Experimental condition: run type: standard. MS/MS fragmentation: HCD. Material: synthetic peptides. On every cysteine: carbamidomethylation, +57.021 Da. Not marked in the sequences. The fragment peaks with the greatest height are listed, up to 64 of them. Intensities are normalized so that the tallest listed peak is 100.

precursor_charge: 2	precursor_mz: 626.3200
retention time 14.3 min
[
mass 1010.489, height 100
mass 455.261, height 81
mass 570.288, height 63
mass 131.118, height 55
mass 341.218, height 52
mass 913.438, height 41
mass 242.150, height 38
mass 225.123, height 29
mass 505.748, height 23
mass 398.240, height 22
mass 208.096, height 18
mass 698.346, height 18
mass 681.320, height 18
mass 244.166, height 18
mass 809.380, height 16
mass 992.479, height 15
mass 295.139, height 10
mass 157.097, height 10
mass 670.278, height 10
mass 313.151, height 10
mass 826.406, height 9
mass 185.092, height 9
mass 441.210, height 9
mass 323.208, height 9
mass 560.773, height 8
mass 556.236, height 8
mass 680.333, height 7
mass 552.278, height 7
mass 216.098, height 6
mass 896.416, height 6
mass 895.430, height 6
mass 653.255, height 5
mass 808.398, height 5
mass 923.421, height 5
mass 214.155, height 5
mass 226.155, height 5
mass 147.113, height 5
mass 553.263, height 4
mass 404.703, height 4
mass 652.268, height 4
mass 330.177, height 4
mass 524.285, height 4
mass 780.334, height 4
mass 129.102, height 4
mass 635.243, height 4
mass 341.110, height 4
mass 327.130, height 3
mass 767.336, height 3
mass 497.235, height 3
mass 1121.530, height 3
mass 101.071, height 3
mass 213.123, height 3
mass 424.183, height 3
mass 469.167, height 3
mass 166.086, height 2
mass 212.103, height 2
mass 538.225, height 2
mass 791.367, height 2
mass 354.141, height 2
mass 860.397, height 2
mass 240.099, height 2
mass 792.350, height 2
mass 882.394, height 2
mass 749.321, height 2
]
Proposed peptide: IQPSQQDGGPPK
How sure: 0.99
Next best: -
Molecular formula: C53H86N16O19
Error: -0.1 ppm
Matched intensity: 82%
Cleavages seen: 10 of 11
Neutral mass: 1250.625 Da
Order taken from the database: I1-Q2
Marked peaks:
147.113,y1
244.166,y2
341.218,y3
398.240,y4
455.261,y5
570.288,y6
698.346,y7
826.406,y8
913.438,y9
1010.489,y10
505.748,y10++
242.150,b2
129.102,y1-H2O
226.155,y2-H2O
323.208,y3-H2O
552.278,y6-H2O
553.263,y6-NH3
680.333,y7-H2O
681.320,y7-NH3
808.398,y8-H2O
809.380,y8-NH3
404.703,y8-H2O++
895.430,y9-H2O
896.416,y9-NH3
992.479,y10-H2O
497.235,y10-NH3++
1121.530,y11-NH3
560.773,y11-H2O++
225.123,b2-NH3
214.155,a2
157.097,internal PS-CO
185.092,internal PS
212.103,internal GGP
216.098,internal SQ
295.139,internal QPS-H2O
313.151,internal QPS
327.130,internal DGGP
441.210,internal QPSQ
556.236,internal PSQQD
101.071,immonium Q